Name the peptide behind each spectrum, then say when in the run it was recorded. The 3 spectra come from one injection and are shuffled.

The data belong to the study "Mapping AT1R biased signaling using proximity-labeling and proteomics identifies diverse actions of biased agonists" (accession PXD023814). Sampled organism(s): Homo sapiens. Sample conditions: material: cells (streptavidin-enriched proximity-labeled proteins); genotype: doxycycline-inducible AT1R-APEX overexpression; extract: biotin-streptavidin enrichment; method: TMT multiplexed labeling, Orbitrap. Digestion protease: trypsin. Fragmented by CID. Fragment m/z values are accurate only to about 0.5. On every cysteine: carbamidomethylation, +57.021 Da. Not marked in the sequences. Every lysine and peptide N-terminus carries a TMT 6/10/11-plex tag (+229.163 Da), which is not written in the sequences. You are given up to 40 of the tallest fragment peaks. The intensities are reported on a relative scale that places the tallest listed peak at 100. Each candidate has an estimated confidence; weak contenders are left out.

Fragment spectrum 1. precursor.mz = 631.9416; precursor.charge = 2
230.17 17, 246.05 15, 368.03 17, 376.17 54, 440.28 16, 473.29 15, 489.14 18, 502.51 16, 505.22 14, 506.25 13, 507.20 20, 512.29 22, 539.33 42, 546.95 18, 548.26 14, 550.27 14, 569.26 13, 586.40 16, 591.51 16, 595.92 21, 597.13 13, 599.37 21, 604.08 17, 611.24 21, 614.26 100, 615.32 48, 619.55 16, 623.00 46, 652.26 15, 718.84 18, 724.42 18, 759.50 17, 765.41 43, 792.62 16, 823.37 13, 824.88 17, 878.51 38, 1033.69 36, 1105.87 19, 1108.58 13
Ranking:
#1 PLVLLIPLR [confident]
Marked peaks:
mz,ion
368.03,y3-NH3
440.28,b2
539.33,b3
611.24,y5
623.00,p-H2O^2
652.26,b4
724.42,y6
765.41,b5
823.37,y7
878.51,b6
tR = 59.9 min

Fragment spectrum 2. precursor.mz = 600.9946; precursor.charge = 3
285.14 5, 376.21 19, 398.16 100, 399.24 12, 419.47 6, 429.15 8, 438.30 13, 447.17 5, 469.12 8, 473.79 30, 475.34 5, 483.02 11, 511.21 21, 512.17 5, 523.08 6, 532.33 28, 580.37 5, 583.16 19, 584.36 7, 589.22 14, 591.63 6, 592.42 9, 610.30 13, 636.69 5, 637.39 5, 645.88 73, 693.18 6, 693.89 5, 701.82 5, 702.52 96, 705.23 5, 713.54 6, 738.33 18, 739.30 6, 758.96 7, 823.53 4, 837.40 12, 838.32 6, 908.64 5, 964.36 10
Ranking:
#1 FDVNTSAVQVLIEH [confident]
Marked peaks:
mz,ion
285.14,y2
398.16,y3
399.24,y3 iso1
419.47,y7^2
473.79,b7-H2O^2
483.02,b7^2
511.21,y4
512.17,y4 iso1
532.33,b8^2
610.30,y5
645.88,b10^2
702.52,b11^2
705.23,b4
738.33,y6
739.30,y6 iso1
758.96,b12^2
823.53,b13^2
837.40,y7
838.32,y7 iso1
964.36,b7
tR = 41.4 min

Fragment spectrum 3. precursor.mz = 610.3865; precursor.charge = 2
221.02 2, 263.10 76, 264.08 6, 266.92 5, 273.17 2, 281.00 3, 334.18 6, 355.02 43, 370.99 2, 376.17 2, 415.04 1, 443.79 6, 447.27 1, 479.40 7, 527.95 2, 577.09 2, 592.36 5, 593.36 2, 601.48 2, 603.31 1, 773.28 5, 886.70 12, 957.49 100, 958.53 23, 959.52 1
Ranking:
#1 FLLGLLAPF [confident]
Marked peaks:
mz,ion
263.10,y2
334.18,y3
601.48,p-H2O^2
773.28,b5
886.70,b6
957.49,b7
958.53,b7 iso1
tR = 98.6 min